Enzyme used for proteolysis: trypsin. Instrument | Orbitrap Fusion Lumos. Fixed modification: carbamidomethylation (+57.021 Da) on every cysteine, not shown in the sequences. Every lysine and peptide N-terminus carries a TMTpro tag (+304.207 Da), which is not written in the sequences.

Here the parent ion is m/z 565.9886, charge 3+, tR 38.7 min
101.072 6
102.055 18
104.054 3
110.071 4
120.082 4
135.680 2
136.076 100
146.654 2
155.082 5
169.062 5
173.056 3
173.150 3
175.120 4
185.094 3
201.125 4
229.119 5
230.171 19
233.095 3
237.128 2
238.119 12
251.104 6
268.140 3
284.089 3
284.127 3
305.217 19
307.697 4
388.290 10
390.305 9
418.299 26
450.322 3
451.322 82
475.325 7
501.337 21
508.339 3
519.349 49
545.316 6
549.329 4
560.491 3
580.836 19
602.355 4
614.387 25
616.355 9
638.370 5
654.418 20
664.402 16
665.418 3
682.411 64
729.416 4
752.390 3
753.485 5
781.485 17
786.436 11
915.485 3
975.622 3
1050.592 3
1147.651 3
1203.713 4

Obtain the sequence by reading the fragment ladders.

The precursor at m/z 565.9886 with charge 3+ has a neutral mass of 1694.944 Da.

The y series is read from the C-terminus and starts from water plus a proton (19.018):
y1 451.322: +432.304 = K(+304.21)
y2 614.387: +163.065 = Y
y3 729.416: +115.029 = D
y4 786.436: +57.020 = G
y5 915.485: +129.049 = E
Remaining mass between the last y ion and MH+: 780.47 = residues not identified by this step

b series, N-terminal end first, starting from the mass of a proton (1.007):
b1 418.299: +417.292 = L/I with the terminal +304.21
b2 519.349: +101.050 = T
b3 682.411: +163.062 = Y
b4 781.485: +99.074 = V

The spectrum is assigned to LTYVEGDYK, calculated mass 1694.938 Da. The mass differences alone cannot distinguish L from I.

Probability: 99%
Marked peaks:
immonium E 102.055
immonium Y 136.076
internal-GD 173.056
internal-VE-CO 201.125
internal-VE 229.119
whole tag 305.217
y2++ 307.697
a1 390.305
b1 418.299
y1 451.322
b2-H2O 501.337
b2 519.349
y2 614.387
a3 654.418
b3-H2O 664.402
b3 682.411
y3 729.416
a4 753.485
b4 781.485
y4 786.436
y5 915.485